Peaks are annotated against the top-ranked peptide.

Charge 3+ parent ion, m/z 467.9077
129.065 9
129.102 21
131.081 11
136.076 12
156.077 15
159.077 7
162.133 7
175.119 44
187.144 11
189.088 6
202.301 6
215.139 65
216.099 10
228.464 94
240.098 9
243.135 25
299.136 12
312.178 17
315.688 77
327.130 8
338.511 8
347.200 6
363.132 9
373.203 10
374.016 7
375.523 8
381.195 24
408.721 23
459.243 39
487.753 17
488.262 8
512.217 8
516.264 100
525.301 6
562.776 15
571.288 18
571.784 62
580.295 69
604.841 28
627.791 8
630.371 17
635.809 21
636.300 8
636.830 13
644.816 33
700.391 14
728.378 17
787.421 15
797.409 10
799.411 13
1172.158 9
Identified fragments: 516.264 [y10^2]; 315.688 [y5^2]; 580.295 [y11^2]; 215.139 [a2]; 571.784 [y11-NH3^2]; 175.119 [y1]; 459.243 [y8^2]; 644.816 [y12^2]; 243.135 [b2]; 408.721 [y7^2]; 635.809 [y12-H2O^2]; 571.288 [y11-H2O^2]; 487.753 [y9^2]; 728.378 [y6-NH3]; 630.371 [y5]; 799.411 [y7-NH3]; 131.081 [internal GT-CO]; 216.099 [internal GGT]; 373.203 [y6^2]; 636.300 [y12-NH3^2]; 159.077 [internal GT]
Candidates:
1. LEQGGTADGLRER, 99%
Mods: none | Molecular formula: C56H96N20O22 | Precursor error: +0.3 ppm | Share of listed intensity explained: 62% | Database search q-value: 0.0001 | Protein match: U4/U6.U5 tri-snRNP-associated protein 1 (SART1, O43290) | Location: 351-363 | Protein's organism: Homo sapiens | Residues the ladder does not order: G9-E12

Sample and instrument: Organism of origin: Homo sapiens. The peptides result from digestion with trypsin. Fragmentation was carried out by HCD, with Orbitrap Exploris 480 as the instrument.